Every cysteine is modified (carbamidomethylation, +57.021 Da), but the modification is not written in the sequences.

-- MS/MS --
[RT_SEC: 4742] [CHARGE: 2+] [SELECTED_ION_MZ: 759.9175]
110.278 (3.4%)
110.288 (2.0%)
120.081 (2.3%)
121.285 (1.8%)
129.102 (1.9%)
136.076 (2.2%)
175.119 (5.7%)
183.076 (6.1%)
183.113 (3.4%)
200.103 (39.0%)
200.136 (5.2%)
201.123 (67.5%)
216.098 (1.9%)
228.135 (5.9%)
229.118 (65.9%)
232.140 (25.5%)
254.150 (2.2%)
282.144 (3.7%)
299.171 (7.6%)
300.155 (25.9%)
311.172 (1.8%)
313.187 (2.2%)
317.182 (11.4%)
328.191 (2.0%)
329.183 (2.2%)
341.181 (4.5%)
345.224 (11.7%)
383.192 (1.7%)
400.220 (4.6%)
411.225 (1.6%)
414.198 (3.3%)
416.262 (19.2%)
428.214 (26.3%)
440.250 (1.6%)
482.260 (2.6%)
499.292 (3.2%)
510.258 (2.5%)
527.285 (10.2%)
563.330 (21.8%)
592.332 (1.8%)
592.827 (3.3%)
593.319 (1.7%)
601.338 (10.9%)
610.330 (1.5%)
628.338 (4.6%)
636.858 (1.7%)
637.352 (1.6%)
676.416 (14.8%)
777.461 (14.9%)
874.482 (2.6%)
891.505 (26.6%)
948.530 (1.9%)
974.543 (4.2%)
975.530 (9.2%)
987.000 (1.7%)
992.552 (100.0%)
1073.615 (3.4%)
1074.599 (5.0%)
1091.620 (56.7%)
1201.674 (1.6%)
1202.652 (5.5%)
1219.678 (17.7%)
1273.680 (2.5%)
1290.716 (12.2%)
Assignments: 120.081 is imm F, 175.119 is y1, 200.103 is internal-AQ, 201.123 is a2, 216.098 is internal-TN, 228.135 is internal-QV, 229.118 is b2, 232.140 is y2, 282.144 is b3-H2O, 299.171 is internal-AQV, 300.155 is b3, 311.172 is internal-QVT-H2O, 313.187 is internal-IAQ, 329.183 is internal-QVT, 345.224 is y3, 400.220 is a4, 416.262 is y4, 428.214 is b4, 510.258 is b5-NH3, 527.285 is b5, 563.330 is y5, 601.338 is y11-H2O 2+, 636.858 is y12-H2O 2+, 637.352 is y12-NH3 2+, 676.416 is y6, 777.461 is y7, 874.482 is y8-NH3, 891.505 is y8, 974.543 is y9-H2O, 975.530 is y9-NH3, 992.552 is y9, 1073.615 is y10-H2O, 1074.599 is y10-NH3, 1091.620 is y10, 1201.674 is y11-H2O, 1202.652 is y11-NH3, 1219.678 is y11, 1273.680 is y12-NH3, 1290.716 is y12
Ranking:
1. DIAQVTNTLFALGR (99%)
Modifications: none; Calculated mass: 1517.8202 Da; Share of listed intensity explained: 89%; Cleavages seen: 12 of 13; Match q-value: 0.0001; Protein: Calponin-homology (CH) domain-containing protein (PSYICH_LOCUS7591, A0A9P0CUG5); Residues: 107-120

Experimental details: Sample origin: Psylliodes chrysocephalus. Recorded for this sample: material: whole body, adult females (pool of 4). The enzyme used for digestion was trypsin. For these measurements the instrument was Q Exactive and fragmentation was done by HCD.